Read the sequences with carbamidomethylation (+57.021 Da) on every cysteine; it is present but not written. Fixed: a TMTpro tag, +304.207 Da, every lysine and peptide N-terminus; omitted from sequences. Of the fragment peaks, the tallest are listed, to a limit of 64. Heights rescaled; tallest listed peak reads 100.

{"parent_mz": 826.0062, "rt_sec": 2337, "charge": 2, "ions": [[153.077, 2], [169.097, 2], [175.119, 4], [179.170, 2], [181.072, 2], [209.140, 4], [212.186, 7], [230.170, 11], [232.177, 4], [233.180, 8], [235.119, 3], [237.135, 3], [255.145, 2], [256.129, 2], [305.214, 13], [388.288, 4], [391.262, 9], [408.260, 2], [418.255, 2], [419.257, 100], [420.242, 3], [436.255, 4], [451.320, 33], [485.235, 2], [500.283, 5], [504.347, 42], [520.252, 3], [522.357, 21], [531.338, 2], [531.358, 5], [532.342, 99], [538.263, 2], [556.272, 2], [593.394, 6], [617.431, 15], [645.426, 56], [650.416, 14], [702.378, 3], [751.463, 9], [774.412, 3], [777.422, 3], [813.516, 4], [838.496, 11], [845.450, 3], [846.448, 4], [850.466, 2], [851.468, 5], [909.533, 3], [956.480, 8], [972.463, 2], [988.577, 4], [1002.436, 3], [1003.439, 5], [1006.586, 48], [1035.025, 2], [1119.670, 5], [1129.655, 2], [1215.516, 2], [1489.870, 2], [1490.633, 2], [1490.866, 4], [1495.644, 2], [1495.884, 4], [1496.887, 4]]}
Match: NIIPASTGAAK
ID confidence: firm
Modifications: only the fixed ones; Explained intensity: 77%; Bond coverage: 10 of 10; Neutral mass: 1649.998 Da; Residues the ladder does not order: none
Ions assigned: 169.097: internal-PA, 256.129: internal-PAS, 305.214: cleaved tag, 391.262: a1, 419.257: b1, 451.320: y1, 485.235: internal-PASTGA, 504.347: a2, 522.357: y2, 532.342: b2, 593.394: y3, 617.431: a3, 645.426: b3, 650.416: y4, 751.463: y5, 813.516: b5, 838.496: y6, 909.533: y7, 988.577: y8-H2O, 1006.586: y8, 1119.670: y9, 1129.655: b9

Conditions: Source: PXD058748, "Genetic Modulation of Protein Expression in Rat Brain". Sample: Rattus norvegicus. The sample: material: whole brain. Proteins were proteolysed with trypsin. Run on Orbitrap Fusion, fragmented with HCD.